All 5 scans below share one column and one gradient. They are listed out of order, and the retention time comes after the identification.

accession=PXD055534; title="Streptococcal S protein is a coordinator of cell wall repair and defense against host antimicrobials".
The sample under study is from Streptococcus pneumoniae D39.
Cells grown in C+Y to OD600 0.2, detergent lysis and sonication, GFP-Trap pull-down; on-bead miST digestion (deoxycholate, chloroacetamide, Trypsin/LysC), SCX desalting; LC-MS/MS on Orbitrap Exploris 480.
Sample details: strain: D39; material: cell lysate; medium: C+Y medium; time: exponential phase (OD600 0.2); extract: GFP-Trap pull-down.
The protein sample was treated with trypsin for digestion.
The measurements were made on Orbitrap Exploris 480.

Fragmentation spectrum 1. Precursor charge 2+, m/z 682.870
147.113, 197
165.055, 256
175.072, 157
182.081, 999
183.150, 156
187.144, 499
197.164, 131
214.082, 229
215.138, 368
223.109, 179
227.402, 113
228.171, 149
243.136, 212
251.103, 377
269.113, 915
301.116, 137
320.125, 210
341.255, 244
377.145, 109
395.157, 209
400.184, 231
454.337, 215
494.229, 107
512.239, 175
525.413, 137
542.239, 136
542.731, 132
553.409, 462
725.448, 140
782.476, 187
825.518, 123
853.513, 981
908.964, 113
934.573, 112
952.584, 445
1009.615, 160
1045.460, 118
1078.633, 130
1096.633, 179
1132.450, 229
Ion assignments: 175.072 = int(SS), 182.081 = y1, 228.171 = b2, 251.103 = y2-H2O, 269.113 = y2, 301.116 = int(GDGA), 341.255 = b3, 395.157 = y4-H2O, 454.337 = b4, 494.229 = y5-H2O, 512.239 = y5, 525.413 = a5, 553.409 = b5, 725.448 = b7, 782.476 = b8, 825.518 = a9, 853.513 = b9, 934.573 = b10-H2O, 952.584 = b10, 1009.615 = b11, 1078.633 = b12-H2O, 1096.633 = b12
Possible peptides:
* KVILVGDGAVGSSY (90%)
RT: 83.4 min

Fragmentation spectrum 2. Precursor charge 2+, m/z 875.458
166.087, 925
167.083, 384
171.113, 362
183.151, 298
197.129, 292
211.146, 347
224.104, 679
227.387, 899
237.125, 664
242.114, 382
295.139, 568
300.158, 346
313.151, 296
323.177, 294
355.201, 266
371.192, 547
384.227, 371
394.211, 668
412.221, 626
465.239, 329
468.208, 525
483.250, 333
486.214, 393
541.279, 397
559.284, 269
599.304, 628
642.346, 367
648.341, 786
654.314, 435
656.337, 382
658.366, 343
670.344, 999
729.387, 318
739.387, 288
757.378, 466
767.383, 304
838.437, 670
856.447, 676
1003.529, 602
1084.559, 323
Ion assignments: 166.087 = y1, 171.113 = int(GL), 224.104 = int(GPS-H2O), 237.125 = y2, 242.114 = int(GPS), 300.158 = int(GLE), 313.151 = int(GPSA), 355.201 = int(PSAV), 371.192 = b4, 468.208 = b5-H2O, 486.214 = b5, 599.304 = b6, 642.346 = a7, 648.341 = y7, 670.344 = b7, 729.387 = y8-H2O, 757.378 = b8, 838.437 = b9-H2O, 856.447 = b9, 1003.529 = b10, 1084.559 = b11-H2O
Possible peptides:
* AGLEDLASVFVGPSAVAF (99%)
RT: 127.5 min

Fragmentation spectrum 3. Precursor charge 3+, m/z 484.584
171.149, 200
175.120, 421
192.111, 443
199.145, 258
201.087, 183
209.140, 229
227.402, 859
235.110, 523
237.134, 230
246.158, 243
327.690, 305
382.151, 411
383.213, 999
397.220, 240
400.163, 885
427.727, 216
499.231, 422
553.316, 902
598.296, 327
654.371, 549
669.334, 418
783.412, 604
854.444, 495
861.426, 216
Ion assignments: 171.149 = int(VV-CO), 175.120 = y1, 192.111 = y3 2+, 199.145 = int(VV), 201.087 = int(AE), 209.140 = int(HV-CO), 235.110 = a2, 237.134 = int(HV), 246.158 = y2, 327.690 = y6 2+, 382.151 = b3-H2O, 383.213 = y3, 397.220 = y11 3+, 400.163 = b3, 427.727 = y8 2+, 499.231 = b4, 553.316 = y5, 598.296 = b5, 654.371 = y6, 669.334 = b6, 783.412 = y7, 854.444 = y8
Possible peptides:
* DFHVVAETGIHAR (99%)
RT: 65.9 min

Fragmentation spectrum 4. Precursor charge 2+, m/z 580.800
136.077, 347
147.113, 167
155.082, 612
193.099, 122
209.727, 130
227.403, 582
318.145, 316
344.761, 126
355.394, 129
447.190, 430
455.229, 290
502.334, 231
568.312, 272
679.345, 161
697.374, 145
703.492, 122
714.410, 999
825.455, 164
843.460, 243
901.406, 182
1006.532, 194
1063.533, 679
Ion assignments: 136.077 = immonium Y, 147.113 = y1, 155.082 = b2, 318.145 = b3, 447.190 = b4, 455.229 = int(PDNK), 502.334 = y4, 568.312 = int(PDNKI), 714.410 = y6, 825.455 = y7-H2O, 843.460 = y7, 901.406 = b8, 1006.532 = y8, 1063.533 = y9
Possible peptides:
* PGYEPDNKIK (99%)
RT: 58.0 min

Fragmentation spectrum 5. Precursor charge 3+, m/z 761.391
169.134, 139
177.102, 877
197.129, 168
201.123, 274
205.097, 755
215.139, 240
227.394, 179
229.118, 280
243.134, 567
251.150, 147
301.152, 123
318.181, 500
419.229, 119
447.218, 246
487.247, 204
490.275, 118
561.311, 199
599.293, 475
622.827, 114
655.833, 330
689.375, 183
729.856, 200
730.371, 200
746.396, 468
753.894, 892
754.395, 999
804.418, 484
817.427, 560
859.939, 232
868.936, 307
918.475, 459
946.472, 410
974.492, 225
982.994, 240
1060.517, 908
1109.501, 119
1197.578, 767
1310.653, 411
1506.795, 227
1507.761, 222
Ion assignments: 169.134 = int(PV-CO), 177.102 = a2, 197.129 = int(PV), 201.123 = int(EV-CO), 205.097 = b2, 215.139 = int(LE-CO), 229.118 = int(EV), 243.134 = int(LE), 251.150 = int(LH), 318.181 = b3, 419.229 = a4, 447.218 = b4, 490.275 = y4, 561.311 = y5, 599.293 = y12 2+, 655.833 = y13 2+, 689.375 = y7, 746.396 = y8, 753.894 = y15 2+, 754.395 = y15 2+ M+1, 804.418 = y16 2+, 817.427 = y9, 859.939 = y17-H2O 2+, 868.936 = y17 2+, 918.475 = y18 2+, 946.472 = y10, 974.492 = y19-NH3 2+, 982.994 = y19 2+, 1060.517 = y11, 1197.578 = y12, 1310.653 = y13, 1506.795 = y15
Possible peptides:
* GFLEVETPVLHNEAGGAAARPF (99%)
RT: 109.1 min